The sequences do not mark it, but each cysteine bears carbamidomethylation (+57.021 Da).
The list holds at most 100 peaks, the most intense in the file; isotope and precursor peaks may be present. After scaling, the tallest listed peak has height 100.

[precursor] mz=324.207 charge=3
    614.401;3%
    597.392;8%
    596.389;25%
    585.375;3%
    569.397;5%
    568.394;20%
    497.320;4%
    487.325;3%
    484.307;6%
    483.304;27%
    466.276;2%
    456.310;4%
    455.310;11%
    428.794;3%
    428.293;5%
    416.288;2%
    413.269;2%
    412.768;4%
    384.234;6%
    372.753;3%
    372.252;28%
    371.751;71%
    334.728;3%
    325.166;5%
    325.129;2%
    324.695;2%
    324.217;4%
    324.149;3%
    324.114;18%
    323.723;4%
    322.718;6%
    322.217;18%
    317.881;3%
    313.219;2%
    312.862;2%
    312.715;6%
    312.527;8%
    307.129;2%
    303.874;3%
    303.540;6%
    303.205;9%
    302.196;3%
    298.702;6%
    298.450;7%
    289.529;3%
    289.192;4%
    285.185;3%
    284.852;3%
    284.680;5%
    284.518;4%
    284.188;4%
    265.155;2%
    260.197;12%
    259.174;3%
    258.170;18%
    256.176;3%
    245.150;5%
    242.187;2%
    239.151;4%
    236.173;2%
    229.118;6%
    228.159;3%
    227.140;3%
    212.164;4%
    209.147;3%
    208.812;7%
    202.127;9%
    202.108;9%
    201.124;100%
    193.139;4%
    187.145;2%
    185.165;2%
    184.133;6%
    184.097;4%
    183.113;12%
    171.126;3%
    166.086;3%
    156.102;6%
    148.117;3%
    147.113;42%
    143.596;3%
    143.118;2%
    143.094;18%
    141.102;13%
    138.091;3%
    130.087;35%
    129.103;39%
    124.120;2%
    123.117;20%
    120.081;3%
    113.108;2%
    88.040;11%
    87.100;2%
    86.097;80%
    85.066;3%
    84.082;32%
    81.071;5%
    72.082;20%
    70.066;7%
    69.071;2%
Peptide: DLVRAGVLK
P(correct): 0.99
Calculated mass: 969.5971 Da | Share of listed intensity explained: 55% | Cleavages seen: 7 of 8 | Protein match: Small ribosomal subunit protein mS23 (MRPS23, Q9Y3D9) | Taxon: Homo sapiens
Labelled peaks: 147.113 = y1, 260.197 = y2, 416.288 = y4, 487.325 = y5, 322.217 = y6++, 371.751 = y7++, 428.293 = y8++, 229.118 = b2, 129.103 = y1-H2O, 130.087 = y1-NH3, 242.187 = y2-H2O, 466.276 = b4-H2O, 88.040 = a1, 201.124 = a2, 256.176 = int. VR, 384.234 = int. VRAG, 72.082 = Imm-V, 84.082 = Imm-K-NH3, 86.097 = Imm-L/I, 87.100 = Imm-L/I iso1, 148.117 = y1 iso1, 202.127 = a2 iso1, 322.718 = y6++ iso1, 372.252 = y7++ iso1, 372.753 = y7++ iso2, 428.794 = y8++ iso1

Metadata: The material is from Homo sapiens. Sample details: material: glioblastoma cell line cells. The fragments were produced by HCD.